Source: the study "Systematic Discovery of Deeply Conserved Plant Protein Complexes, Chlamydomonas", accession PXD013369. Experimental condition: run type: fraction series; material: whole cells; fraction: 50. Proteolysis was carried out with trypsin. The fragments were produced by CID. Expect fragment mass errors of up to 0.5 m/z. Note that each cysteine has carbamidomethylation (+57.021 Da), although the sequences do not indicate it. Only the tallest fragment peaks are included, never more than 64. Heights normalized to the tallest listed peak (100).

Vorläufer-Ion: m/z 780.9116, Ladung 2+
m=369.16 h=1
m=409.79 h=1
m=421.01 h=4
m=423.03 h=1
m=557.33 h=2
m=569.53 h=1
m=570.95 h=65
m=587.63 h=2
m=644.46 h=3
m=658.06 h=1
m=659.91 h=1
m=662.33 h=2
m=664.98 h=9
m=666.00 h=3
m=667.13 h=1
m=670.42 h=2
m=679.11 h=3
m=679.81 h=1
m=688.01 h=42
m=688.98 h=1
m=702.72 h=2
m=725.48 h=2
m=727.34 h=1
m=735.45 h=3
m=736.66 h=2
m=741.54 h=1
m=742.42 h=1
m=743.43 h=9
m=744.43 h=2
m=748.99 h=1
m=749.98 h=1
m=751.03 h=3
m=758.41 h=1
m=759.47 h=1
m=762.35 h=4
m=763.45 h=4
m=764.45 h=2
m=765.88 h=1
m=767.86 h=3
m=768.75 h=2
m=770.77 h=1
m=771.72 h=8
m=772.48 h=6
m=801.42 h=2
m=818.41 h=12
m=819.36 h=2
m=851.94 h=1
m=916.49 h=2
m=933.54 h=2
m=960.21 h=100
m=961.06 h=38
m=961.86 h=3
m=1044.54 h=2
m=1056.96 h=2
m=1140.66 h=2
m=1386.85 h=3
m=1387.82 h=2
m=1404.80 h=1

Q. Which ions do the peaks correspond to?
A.
818.41: y6
644.46: y10^2+
688.01: y11^2+
743.43: b7
1386.85: b12
679.11: y11-H2O^2+
725.48: b7-H2O
771.72: precursor-H2O^2+
744.43: b7 iso1
819.36: y6 iso1
1387.82: b12 iso1

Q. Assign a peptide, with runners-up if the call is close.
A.
- ADSIIKDCEVVRR (0.99)

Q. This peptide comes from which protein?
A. AB hydrolase-1 domain-containing protein (CHLRE_03g193700v5, A0A2K3DYK2), residues 164 to 176.

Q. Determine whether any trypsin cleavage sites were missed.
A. missed=2; after K6 and R12.

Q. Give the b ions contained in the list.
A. b7 and b12.

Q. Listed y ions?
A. y6, y10 and y11.